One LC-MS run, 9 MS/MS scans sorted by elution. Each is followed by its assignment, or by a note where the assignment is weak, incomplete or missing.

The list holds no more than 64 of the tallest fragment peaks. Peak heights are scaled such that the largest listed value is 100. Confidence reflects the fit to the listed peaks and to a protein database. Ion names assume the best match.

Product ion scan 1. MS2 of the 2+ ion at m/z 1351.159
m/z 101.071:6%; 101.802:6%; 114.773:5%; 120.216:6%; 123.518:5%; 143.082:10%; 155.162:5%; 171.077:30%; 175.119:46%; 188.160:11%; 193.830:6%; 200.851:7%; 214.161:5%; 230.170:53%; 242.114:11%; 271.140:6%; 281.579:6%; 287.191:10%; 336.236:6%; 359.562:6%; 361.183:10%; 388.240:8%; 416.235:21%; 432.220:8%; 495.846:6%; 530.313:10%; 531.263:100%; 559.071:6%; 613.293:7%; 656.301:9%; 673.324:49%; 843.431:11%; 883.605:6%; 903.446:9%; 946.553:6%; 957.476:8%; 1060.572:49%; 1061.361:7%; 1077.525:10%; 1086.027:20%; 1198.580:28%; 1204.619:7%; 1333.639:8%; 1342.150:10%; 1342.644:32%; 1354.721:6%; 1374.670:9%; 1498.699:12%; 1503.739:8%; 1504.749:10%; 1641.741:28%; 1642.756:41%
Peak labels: AA internal at 143.082 | P(ox)G internal at 171.077 | y1 at 175.119 | tag ion at 230.170 | P(ox)GA internal at 242.114 | b1 at 287.191 | y3 at 361.183 | a2 at 388.240 | b2 at 416.235 | y4 at 432.220 | DGK(tmt) internal at 530.313 | b3 at 531.263 | y7-NH3 at 656.301 | y7 at 673.324 | y9 at 843.431 | y10 at 957.476 | b6 at 1060.572 | y21-NH3 2+ at 1077.525 | y21 2+ at 1086.027 | y13 at 1198.580 | b8 at 1204.619 | p-H2O 2+ at 1342.150 | p-NH3 2+ at 1342.644 | b10 at 1374.670 | b11 at 1503.739 | b11 isotope at 1504.749 | y18 at 1641.741 | y18 isotope at 1642.756
ID: (tmt)-GEDGK(tmt)DGSP(ox)GEP(ox)GANGLP(ox)GAAGER
Posterior probability: 70%
Close rivals: nothing close

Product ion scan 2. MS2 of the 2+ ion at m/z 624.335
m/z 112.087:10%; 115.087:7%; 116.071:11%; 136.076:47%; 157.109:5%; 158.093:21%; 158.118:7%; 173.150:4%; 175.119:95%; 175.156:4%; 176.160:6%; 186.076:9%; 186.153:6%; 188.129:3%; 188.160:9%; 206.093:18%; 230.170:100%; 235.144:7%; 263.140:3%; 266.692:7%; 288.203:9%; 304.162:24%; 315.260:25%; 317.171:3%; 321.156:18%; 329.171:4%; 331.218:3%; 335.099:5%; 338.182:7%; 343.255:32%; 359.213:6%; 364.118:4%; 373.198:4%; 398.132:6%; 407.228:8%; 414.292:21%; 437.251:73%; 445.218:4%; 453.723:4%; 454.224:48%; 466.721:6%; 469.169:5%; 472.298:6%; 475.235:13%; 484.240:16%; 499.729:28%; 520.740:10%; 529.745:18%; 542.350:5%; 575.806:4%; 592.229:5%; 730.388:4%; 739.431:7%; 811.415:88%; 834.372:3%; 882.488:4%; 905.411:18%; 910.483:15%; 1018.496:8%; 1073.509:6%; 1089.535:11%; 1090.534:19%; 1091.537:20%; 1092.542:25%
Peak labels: imm. R-NH3 at 112.087 | imm. Y at 136.076 | y1-H2O at 157.109 | y1-NH3 at 158.093 | y1 at 175.119 | tag ion at 230.170 | VY-CO internal at 235.144 | VY internal at 263.140 | a1 at 315.260 | y2-NH3 at 321.156 | y2 at 338.182 | b1 at 343.255 | QD(-h2o)GD internal at 398.132 | b2 at 414.292 | y3 at 437.251 | b3 at 542.350 | b6 at 811.415 | y7 at 834.372 | a7 at 882.488 | y8 at 905.411 | b7 at 910.483
ID: (tmt)-LAQD(-h2o)GDVYR
Posterior probability: 45%
Close rivals: (tmt)-LAQDGD(-h2o)VYR, 45%
The peaks do not settle the modification site.
Species: Mus musculus

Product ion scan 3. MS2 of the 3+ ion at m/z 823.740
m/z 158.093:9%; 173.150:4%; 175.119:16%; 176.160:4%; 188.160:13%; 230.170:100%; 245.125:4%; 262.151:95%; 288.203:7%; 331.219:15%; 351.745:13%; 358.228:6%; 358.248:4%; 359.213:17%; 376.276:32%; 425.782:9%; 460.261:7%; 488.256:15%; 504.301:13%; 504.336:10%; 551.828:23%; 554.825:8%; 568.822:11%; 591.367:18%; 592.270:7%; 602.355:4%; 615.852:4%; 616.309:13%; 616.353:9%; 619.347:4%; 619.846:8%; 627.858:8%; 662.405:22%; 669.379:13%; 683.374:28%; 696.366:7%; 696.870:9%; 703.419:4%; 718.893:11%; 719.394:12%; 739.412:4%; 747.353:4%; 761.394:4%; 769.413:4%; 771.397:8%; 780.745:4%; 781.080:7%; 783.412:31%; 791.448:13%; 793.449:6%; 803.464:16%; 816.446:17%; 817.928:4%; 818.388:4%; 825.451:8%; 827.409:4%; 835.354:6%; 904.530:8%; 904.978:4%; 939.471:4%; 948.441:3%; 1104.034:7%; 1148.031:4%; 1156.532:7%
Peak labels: y1-NH3 at 158.093 | y1 at 175.119 | tag ion at 230.170 | y2-NH3 at 245.125 | y2 at 262.151 | a1 at 331.219 | b1 at 359.213 | a2 at 460.261 | b2 at 488.256 | y5 at 592.270 | b3 at 616.309 | b8 2+ at 696.366 | b8 2+ isotope at 696.870 | b4 at 747.353 | y11 2+ at 761.394 | b5 at 818.388 | y7 at 835.354 | b15 2+ at 1104.034
ID: (tmt)-EEQMAESK(tmt)LENESQDSR isolated at M+1
Posterior probability: 99%
Close rivals: nothing close
Species: Mus musculus

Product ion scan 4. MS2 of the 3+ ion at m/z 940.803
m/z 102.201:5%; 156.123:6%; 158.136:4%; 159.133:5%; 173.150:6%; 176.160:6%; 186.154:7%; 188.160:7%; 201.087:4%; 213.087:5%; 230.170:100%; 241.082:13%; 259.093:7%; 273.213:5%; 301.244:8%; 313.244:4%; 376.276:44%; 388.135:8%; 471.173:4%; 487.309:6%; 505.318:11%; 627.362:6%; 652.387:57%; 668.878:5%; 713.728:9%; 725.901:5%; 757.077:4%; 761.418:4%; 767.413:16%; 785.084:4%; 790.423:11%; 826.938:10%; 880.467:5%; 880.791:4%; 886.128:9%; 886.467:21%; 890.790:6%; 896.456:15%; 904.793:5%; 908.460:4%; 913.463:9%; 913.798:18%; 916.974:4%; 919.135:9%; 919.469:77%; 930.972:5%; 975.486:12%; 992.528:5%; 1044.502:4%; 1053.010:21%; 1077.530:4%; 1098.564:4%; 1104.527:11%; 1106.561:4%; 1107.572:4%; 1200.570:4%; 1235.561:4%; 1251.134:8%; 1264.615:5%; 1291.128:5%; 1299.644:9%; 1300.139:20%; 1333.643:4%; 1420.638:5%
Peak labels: tag ion at 230.170 | y1 at 376.276 | y2-H2O at 487.309 | y2 at 505.318 | y6 2+ at 627.362 | y3 at 652.387 | y4 at 767.413 | y5 at 896.456 | p-CH4SO 3+ at 919.469 | b6 at 975.486 | b7 at 1104.527 | b8 at 1235.561 | b10 at 1420.638
ID: (tmt)-SAETEK(succ)EMANM(ox)K(tmt)EDFEK(tmt)
Posterior probability: 80%
Close rivals: (tmt)-SAETEK(succ)EM(ox)ANMK(tmt)EDFEK(tmt), 5%
The peaks do not settle the modification site.
Species: Mus musculus

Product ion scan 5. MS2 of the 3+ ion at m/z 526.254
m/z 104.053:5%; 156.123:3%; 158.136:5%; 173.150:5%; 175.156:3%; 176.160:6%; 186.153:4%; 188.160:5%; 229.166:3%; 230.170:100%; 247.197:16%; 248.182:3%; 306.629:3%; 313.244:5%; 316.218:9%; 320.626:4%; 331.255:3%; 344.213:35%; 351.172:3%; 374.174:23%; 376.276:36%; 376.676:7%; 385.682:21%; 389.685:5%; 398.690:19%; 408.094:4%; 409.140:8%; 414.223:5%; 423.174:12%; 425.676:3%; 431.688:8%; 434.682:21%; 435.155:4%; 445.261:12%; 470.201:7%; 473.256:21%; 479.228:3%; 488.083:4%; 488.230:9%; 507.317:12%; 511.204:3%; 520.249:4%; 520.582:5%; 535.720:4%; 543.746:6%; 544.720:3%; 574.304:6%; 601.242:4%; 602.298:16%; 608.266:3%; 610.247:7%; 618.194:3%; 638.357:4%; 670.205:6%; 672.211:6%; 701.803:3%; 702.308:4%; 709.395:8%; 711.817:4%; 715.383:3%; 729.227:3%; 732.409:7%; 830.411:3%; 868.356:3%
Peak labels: no assignments
ID: no peptide assigned

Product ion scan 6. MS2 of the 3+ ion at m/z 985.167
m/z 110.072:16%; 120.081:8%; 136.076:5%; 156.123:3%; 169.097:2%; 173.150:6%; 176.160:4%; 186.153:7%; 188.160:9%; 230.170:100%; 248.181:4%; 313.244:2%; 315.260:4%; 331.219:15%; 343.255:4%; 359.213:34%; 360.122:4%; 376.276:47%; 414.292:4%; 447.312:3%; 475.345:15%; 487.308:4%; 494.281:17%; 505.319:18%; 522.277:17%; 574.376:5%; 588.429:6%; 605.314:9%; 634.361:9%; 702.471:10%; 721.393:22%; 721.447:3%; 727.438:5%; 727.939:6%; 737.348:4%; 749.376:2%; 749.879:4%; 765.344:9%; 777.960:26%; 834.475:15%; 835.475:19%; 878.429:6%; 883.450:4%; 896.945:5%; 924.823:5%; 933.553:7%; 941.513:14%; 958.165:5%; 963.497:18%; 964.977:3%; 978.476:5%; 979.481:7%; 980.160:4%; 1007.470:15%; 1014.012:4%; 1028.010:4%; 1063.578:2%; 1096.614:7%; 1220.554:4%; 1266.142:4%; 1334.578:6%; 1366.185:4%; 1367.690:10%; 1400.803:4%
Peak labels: imm. Y at 136.076 | tag ion at 230.170 | a1 at 331.219 | b1 at 359.213 | y1 at 376.276 | y2-H2O at 487.308 | a2 at 494.281 | y2 at 505.319 | b2 at 522.277 | b3-CH4SO at 605.314 | y3 at 634.361 | y4 at 721.393 | TK(tmt)YV internal at 721.447 | y8 2+ at 727.438 | y8 2+ isotope at 727.939 | b4-CH4SO at 765.344 | y9 2+ at 777.960 | y5 at 834.475 | y10 2+ at 835.475 | b5-CH4SO at 878.429 | y6 at 933.553 | y12 2+ at 941.513 | p-CH4SO 3+ at 963.497 | b6-CH4SO at 1007.470 | y7 at 1096.614 | b9-CH4SO at 1334.578
ID: (tmt)-EYM(ox)C(cam)IEPDDTK(tmt)YVISEEK(tmt) isolated at M+1
Posterior probability: 99%
Close rivals: nothing close

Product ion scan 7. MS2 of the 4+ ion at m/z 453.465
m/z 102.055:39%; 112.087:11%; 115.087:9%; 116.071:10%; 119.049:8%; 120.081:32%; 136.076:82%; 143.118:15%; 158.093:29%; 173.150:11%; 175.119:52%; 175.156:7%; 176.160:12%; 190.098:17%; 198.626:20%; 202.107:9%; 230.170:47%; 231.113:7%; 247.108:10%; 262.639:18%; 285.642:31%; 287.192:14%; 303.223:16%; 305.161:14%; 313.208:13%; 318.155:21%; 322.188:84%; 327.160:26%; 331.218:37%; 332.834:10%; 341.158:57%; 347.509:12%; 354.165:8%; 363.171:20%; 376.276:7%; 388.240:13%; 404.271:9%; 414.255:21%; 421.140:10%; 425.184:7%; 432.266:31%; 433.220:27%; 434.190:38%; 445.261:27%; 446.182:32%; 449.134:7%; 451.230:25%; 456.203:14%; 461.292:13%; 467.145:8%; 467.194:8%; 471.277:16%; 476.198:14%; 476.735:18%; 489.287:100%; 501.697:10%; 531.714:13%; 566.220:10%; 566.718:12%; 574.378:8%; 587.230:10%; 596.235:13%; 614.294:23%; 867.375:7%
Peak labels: imm. E at 102.055 | imm. R-NH3 at 112.087 | imm. F at 120.081 | imm. Y at 136.076 | y1-NH3 at 158.093 | y1 at 175.119 | tag ion at 230.170 | a1 at 303.223 | y2-NH3 at 305.161 | y2 at 322.188 | b1 at 331.218 | a2 at 404.271 | b2-H2O at 414.255 | b2 at 432.266 | y3-H2O at 433.220 | y3 at 451.230 | a3 at 461.292 | EGIE(ca) internal at 467.145 | y7-H2O 2+ at 467.194 | b3-H2O at 471.277 | y7 2+ at 476.198 | b3 at 489.287 | y8-H2O 2+ at 531.714 | y9-H2O 2+ at 596.235 | y4 at 614.294
ID: (tmt)-TTGLEEGIEYEFR + a calcium ion in place of two protons (+37.947 Da) (site open)
Posterior probability: 90%
Close rivals: nothing close
Species: Mus musculus

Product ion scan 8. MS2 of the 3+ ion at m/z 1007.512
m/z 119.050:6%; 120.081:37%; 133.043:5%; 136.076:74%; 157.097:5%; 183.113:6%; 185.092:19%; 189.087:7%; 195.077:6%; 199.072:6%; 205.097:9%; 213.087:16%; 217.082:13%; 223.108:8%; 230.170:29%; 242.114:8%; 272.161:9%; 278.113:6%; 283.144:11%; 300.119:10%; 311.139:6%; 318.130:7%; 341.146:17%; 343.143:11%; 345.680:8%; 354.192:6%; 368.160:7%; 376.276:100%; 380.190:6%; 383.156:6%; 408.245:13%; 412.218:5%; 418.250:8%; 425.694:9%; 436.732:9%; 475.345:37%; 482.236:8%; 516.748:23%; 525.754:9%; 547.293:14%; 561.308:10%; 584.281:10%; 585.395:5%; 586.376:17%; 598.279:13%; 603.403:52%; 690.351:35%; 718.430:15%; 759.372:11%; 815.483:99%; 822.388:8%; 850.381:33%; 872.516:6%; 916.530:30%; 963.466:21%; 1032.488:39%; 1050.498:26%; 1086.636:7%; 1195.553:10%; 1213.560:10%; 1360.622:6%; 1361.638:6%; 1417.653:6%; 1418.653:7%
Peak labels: imm. F at 120.081 | imm. C(cam) at 133.043 | imm. Y at 136.076 | GV internal at 157.097 | PD-CO internal at 185.092 | SE-CO internal at 189.087 | SE-H2O internal at 199.072 | FG internal at 205.097 | PD internal at 213.087 | SE internal at 217.082 | tag ion at 230.170 | TGL internal at 272.161 | YF-CO internal at 283.144 | SET-H2O internal at 300.119 | YF internal at 311.139 | SET internal at 318.130 | PDQ internal at 341.146 | YFG internal at 368.160 | y1 at 376.276 | y5 2+ at 408.245 | b2 at 418.250 | y2 at 475.345 | b3 at 547.293 | y3-H2O at 585.395 | y3-NH3 at 586.376 | y3 at 603.403 | b4 at 690.351 | y4 at 718.430 | y5 at 815.483 | a5 at 822.388 | b5 at 850.381 | y6 at 916.530 | b6 at 963.466 | b7-H2O at 1032.488 | b7 at 1050.498 | y8 at 1086.636 | b8-H2O at 1195.553 | b8 at 1213.560 | b9 at 1360.622 | b10 at 1417.653 | b10 isotope at 1418.653
ID: (tmt)-STEE(me)C(cam)LSYFGVSETTGLTPDQVK(tmt)
Posterior probability: 65%
Close rivals: (tmt)-STE(me)EC(cam)LSYFGVSETTGLTPDQVK(tmt), 25%
The peaks do not settle the modification site.
Species: Mus musculus

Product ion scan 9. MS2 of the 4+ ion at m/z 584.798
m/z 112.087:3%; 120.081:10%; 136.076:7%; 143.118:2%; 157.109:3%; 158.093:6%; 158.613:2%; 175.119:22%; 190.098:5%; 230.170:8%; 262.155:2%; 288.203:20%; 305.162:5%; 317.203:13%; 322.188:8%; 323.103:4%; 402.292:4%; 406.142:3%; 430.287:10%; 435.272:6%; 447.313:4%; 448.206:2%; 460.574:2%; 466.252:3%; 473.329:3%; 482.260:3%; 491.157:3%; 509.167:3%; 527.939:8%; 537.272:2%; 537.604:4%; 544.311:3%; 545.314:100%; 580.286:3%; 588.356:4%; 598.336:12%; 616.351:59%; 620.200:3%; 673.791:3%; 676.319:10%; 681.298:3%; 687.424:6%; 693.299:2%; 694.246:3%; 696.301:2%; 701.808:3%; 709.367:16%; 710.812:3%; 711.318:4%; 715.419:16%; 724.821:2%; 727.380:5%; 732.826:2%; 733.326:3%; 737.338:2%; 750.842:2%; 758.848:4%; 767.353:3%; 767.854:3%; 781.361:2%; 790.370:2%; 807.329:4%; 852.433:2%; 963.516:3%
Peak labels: imm. R-NH3 at 112.087 | imm. F at 120.081 | imm. Y at 136.076 | y1-H2O at 157.109 | y1-NH3 at 158.093 | y1 at 175.119 | tag ion at 230.170 | y2-NH3 at 305.162 | b1 at 317.203 | y2 at 322.188 | a2 at 402.292 | b2 at 430.287 | y3 at 435.272 | b3 at 545.314 | a4 at 588.356 | y4 at 598.336 | b4 at 616.351 | a5 at 687.424 | y5-H2O at 709.367 | b5 at 715.419 | y5 at 727.380
ID: (tmt)-SLDAVITNLTQGEEYLFR with a calcium ion in place of two protons (+37.947 Da); the site is not settled
Posterior probability: 90%
Close rivals: nothing close

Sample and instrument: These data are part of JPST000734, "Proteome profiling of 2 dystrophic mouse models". Origin (species): Mus musculus. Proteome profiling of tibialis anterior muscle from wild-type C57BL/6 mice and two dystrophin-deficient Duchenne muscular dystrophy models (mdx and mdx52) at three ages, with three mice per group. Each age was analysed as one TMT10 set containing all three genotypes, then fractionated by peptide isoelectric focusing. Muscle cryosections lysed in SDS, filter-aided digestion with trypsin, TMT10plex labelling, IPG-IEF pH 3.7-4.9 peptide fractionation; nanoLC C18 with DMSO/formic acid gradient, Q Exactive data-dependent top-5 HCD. Protease for the digest: trypsin. The measurements used Q Exactive as the mass spectrometer and HCD for fragmentation.